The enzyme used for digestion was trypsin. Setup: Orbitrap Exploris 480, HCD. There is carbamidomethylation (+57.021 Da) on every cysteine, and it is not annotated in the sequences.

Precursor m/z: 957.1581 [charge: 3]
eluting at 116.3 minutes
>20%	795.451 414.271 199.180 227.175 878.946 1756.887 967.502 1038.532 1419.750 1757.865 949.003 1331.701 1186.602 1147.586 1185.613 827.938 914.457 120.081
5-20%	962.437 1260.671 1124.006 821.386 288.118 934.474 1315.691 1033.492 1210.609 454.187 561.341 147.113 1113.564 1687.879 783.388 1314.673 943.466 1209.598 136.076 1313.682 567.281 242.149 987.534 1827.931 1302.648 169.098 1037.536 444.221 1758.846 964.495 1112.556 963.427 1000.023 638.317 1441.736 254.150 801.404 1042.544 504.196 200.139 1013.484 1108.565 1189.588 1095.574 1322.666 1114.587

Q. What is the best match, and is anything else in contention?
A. LLTGETDAAAVAPAFQQFAGDPHFPAVK - very high

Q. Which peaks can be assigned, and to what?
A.
| m/z | ion |
|---|---|
| 795.451 | y7 |
| 414.271 | y4 |
| 199.180 | a2 |
| 227.175 | b2 |
| 878.946 | y16++ |
| 1756.887 | y16 |
| 967.502 | y9 |
| 1038.532 | y10 |
| 1185.613 | y11 |
| 914.457 | y17++ |
| 120.081 | imm. F |
| 288.118 | int(TGE) |
| 1210.609 | b13 |
| 561.341 | y5 |
| 147.113 | y1 |
| 1113.564 | b12 |
| 783.388 | b8-H2O |
| 943.466 | b10 |
| 1313.682 | y12 |
| 242.149 | int(AAV) |
| 1827.931 | y17 |
| 169.098 | int(AP) |
| 1441.736 | y13 |
| 801.404 | b8 |
| 1042.544 | b11 |
| 1095.574 | b12-H2O |
Likely also present: QVGADLALNVLSEDTIEK [z=2] - y7 821.386, y8 934.474, y10 1147.586, y11 1260.671, y12 1331.701, y16 1687.879